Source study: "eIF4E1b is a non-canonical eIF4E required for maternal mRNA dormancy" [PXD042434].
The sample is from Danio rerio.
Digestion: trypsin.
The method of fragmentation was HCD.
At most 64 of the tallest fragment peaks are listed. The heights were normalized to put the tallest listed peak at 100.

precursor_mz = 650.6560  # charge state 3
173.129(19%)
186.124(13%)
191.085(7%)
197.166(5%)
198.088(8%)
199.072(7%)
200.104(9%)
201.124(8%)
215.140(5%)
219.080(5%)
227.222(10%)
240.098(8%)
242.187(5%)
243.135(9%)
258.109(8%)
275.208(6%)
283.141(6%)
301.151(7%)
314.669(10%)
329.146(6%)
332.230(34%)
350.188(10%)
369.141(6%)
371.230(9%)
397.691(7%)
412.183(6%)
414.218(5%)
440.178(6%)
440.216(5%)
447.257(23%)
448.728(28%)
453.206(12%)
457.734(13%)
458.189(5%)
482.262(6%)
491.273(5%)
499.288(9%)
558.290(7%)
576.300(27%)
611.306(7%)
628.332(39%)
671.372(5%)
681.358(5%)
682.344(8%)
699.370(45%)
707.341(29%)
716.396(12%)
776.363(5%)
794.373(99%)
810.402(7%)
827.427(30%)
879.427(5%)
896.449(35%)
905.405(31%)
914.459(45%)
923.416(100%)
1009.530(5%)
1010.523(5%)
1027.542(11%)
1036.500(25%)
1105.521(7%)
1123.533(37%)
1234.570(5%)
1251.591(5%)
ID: KIEQEAQSLESMEDGKK
Match confidence: high, 99%
Modifications: none | Formula: C80H136N22O32S | Monoisotopic mass: 1948.9412 Da | Mass error: +2.6 ppm | Bond coverage: 14 of 16 | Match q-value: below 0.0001 | Source protein: Myosin-9a isoform X1 (myh9a, A0A8M2BD16) | Taxon: Danio rerio | Precursor neutral mass: 1948.946 Da
Ion assignments:
y8: 923.416
y7: 794.373
b6: 699.370
b8: 914.459
b5: 628.332
y10: 1123.533
b8-18: 896.449
y3: 332.230
y8-18: 905.405
b7: 827.427
y6: 707.341
b8-18^2+: 448.728
y5: 576.300
y9: 1036.500
y4: 447.257
int. SL-28: 173.129
b8^2+: 457.734
int. GK: 186.124
y8-18^2+: 453.206
b9: 1027.542
b6^2+: 350.188
b5^2+: 314.669
b4: 499.288
int. IE: 243.135
int. AQ: 200.104
b3: 371.230
int. EQ: 258.109
int. EQ-18: 240.098
int. SL: 201.124
b6-17: 682.344
y10-18: 1105.521
int. SM-28: 191.085
b5-17: 611.306
y7^2+: 397.691
y5-18: 558.290
b7-17: 810.402
int. DGK: 301.151
int. QEA: 329.146
b4-17: 482.262
y2: 275.208
y7-18: 776.363
a6: 671.372
y11-17: 1234.570
b2: 242.187
int. IE-28: 215.140
y11: 1251.591
int. SM: 219.080
int. EQEA: 458.189
b9-17: 1010.523
b7^2+: 414.218
b6-18: 681.358
b9-18: 1009.530